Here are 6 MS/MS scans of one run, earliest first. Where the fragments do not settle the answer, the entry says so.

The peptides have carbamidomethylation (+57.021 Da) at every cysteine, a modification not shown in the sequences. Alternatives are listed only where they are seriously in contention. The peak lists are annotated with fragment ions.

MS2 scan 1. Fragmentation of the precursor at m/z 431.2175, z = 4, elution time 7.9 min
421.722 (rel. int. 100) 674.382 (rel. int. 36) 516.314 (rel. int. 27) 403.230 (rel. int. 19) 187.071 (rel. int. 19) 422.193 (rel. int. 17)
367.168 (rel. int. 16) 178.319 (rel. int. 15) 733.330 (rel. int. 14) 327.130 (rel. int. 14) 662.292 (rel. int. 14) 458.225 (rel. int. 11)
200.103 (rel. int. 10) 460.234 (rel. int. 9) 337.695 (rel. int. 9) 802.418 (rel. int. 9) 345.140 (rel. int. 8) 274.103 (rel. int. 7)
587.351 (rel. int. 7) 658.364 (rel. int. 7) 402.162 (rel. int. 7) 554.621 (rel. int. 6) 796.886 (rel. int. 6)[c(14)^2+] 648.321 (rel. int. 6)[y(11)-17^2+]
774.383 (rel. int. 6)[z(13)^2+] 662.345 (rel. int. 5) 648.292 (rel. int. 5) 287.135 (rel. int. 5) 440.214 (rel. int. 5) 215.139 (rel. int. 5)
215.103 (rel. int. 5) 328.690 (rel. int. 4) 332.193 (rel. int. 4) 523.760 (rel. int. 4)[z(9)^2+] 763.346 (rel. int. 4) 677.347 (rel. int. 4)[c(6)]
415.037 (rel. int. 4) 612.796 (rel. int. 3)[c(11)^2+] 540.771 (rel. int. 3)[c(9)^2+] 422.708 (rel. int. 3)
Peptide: TGNHLHQQFSGRPDK, probability 90%
Calculated mass: 1720.8394 Da
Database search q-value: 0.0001

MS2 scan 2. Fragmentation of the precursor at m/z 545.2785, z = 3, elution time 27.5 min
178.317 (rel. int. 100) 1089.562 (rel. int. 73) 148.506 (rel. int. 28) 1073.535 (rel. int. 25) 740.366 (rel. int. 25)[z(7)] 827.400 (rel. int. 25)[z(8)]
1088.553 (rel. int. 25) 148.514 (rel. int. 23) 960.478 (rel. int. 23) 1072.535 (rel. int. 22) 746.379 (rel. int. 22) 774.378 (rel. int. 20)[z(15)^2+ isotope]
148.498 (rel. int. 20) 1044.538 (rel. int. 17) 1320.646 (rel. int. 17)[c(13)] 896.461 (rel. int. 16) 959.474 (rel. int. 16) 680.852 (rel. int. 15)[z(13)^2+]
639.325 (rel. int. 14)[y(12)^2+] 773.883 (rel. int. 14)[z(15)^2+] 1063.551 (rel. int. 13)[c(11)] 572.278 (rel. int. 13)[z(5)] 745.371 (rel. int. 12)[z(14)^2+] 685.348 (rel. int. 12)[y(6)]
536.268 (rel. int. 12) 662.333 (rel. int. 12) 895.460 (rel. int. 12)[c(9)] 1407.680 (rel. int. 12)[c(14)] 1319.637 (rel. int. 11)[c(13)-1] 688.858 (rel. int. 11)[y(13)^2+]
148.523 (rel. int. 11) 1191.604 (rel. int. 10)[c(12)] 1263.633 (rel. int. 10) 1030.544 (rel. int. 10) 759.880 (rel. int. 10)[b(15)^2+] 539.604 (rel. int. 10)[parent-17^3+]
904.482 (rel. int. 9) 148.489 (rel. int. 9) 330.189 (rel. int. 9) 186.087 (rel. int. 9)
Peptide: AGEVSPLHSAPQESKP, probability 99%
Calculated mass: 1632.8107 Da
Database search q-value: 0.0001

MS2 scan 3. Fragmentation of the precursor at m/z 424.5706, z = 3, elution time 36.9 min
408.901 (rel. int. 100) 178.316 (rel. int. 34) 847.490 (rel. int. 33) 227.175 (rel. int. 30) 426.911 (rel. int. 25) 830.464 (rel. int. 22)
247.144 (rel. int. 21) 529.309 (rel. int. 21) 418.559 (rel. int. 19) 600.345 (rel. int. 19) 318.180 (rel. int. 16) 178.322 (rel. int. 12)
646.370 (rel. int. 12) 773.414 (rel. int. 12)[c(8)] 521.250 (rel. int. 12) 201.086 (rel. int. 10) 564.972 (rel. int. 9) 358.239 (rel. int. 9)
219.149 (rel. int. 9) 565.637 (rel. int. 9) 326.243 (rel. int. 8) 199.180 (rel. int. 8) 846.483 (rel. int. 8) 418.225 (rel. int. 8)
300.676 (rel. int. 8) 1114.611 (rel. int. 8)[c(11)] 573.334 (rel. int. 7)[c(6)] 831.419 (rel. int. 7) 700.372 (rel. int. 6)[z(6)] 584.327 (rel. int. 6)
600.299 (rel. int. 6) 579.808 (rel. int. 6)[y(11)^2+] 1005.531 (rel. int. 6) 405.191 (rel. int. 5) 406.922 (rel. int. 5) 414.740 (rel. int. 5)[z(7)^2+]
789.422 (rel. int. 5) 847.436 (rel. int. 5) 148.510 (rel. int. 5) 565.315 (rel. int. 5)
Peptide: LGADAKAEEVLR, probability 90%
Calculated mass: 1270.6881 Da
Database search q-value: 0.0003

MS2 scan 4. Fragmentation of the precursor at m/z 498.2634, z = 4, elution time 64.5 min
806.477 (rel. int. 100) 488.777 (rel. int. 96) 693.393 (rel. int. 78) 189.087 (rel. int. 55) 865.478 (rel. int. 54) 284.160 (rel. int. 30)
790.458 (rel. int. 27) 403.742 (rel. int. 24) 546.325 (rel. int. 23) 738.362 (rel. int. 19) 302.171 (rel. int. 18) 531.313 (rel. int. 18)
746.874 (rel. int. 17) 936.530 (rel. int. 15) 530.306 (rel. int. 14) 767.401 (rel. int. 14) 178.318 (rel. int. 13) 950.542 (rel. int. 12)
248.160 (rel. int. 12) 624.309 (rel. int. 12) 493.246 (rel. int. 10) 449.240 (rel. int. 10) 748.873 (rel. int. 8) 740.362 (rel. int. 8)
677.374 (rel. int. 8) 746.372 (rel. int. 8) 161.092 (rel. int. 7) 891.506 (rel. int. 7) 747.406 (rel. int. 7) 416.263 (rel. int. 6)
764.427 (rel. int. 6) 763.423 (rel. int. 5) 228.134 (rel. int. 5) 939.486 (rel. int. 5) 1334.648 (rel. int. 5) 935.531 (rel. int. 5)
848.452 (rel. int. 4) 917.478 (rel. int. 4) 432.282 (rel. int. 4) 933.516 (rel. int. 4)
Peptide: none found
A peptide near this m/z would explain some peaks: STLFNALTK (2+, m/z 497.78): b(2) 189.087, y(2) 248.160, b(3) 302.171, y(4) 432.282, b(4) 449.240, y(5) 546.325, y(6) 693.393, b(7) 747.406, y(7) 806.477, b(8) 848.452

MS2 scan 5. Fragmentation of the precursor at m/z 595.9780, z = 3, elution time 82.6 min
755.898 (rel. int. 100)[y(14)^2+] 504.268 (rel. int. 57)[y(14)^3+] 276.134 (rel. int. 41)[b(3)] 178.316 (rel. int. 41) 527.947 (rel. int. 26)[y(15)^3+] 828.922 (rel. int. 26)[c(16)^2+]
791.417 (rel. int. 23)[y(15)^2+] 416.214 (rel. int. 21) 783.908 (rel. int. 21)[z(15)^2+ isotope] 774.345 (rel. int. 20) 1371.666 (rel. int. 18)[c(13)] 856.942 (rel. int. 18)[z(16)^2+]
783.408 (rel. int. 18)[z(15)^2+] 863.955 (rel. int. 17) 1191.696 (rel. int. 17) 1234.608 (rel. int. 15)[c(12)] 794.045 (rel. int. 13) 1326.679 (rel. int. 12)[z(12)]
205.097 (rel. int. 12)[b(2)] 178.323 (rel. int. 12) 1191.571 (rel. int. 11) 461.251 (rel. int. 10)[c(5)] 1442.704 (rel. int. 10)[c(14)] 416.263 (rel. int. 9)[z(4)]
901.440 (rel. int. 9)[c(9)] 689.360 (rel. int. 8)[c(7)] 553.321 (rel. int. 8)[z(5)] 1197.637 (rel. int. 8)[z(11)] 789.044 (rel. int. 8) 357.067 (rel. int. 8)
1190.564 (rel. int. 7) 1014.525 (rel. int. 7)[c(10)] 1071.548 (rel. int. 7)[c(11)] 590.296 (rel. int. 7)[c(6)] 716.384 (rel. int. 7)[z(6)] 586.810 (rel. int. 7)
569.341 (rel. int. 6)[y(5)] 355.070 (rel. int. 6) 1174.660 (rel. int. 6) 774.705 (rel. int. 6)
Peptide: GFAPAEVDPIGYHAITK, probability 99%
Calculated mass: 1784.9097 Da
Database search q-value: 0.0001

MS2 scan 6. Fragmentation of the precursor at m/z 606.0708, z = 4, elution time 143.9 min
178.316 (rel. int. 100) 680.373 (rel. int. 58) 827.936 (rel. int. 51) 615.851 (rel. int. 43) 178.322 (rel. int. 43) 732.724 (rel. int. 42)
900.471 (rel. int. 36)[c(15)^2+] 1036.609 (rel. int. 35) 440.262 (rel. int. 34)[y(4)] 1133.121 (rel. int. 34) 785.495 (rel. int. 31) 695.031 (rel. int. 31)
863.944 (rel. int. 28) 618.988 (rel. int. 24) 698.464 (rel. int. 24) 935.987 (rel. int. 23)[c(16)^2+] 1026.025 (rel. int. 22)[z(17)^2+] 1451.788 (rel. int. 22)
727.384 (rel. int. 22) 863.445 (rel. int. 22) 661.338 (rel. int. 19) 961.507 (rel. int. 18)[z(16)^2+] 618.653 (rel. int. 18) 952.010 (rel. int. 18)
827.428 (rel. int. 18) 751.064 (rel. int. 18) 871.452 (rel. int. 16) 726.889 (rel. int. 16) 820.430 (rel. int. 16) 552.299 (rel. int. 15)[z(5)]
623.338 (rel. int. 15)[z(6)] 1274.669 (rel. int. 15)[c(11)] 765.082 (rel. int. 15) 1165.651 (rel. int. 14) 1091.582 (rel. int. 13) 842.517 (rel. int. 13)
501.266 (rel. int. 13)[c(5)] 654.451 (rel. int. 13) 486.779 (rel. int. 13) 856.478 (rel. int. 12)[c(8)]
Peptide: SPIGELIEDRFEPWLAQPPAR, probability 90%
Calculated mass: 2420.2488 Da
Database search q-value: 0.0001

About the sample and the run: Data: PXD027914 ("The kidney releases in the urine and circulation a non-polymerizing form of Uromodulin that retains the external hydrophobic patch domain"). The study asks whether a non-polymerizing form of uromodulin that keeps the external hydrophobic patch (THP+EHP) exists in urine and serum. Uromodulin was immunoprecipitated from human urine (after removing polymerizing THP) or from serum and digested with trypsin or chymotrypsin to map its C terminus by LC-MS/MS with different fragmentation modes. Proteins were subjected to digestion with trypsin. Acquired with EThcD fragmentation.